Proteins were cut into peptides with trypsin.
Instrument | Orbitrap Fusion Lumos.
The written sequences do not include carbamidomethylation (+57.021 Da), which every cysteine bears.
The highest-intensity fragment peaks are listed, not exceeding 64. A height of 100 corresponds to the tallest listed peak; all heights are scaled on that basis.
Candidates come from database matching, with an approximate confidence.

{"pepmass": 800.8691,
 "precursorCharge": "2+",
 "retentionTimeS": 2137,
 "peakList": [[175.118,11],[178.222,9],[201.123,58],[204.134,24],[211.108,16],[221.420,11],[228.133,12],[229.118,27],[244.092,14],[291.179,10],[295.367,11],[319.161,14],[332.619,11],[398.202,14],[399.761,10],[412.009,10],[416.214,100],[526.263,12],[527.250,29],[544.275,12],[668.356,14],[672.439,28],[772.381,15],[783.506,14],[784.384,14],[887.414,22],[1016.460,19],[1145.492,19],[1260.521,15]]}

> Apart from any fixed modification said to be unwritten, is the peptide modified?
Yes, specifically deamidation on N12.

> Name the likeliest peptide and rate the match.
EVLNEEDEVQPN[Deamidated]GK
Reliability: 99%

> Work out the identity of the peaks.
201.123 -> a2 | 204.134 -> y2 | 211.108 -> b2-H2O | 228.133 -> internal LN | 229.118 -> b2 | 244.092 -> internal NE | 319.161 -> y3 | 398.202 -> y4-H2O | 416.214 -> y4 | 527.250 -> y5-NH3 | 544.275 -> y5 | 772.381 -> y7 | 887.414 -> y8 | 1016.460 -> y9 | 1145.492 -> y10

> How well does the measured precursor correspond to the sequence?
Calc. m/z 800.8705, error -1.7 ppm.

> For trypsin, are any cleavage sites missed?
Count: 0.

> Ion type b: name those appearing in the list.
b2.

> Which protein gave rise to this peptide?
Fatty acid CoA ligase Acsl3 (ACSL3, O95573), residues 109 to 122.